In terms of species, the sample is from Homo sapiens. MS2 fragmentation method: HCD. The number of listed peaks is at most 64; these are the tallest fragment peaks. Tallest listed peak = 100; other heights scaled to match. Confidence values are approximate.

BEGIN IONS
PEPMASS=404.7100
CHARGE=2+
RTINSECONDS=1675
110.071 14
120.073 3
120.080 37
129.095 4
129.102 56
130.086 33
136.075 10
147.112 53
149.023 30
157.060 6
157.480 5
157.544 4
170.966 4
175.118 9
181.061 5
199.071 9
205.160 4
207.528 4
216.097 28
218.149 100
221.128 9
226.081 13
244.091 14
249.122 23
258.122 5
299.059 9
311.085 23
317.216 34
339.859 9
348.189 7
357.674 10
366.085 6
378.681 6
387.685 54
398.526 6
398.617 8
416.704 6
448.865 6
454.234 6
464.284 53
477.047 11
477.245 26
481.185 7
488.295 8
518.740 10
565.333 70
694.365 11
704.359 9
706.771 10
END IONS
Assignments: y1 = 147.112, y2 = 218.149, y3 = 317.216, y4 = 464.284, y5 = 565.333, b2 = 244.091, y1-H2O = 129.102, y1-NH3 = 130.086, b2-H2O = 226.081, a2 = 216.097, internal-TF-CO = 221.128, internal-TF = 249.122, internal-TFV = 348.189, imm(F) = 120.080
Candidate sequences:
1. NETFVAK	90%
Formula: C36H57N9O12
Calculated monoisotopic mass: 807.4127 Da
Precursor mass error: -8.9 ppm
Matched intensity: 60%
Backbone bonds with an ion: 5 of 6
Source protein: Four and a half LIM domains protein 1 (FHL1, Q13642)
Taxon: Homo sapiens
Residues whose order the peaks leave open: N1-E2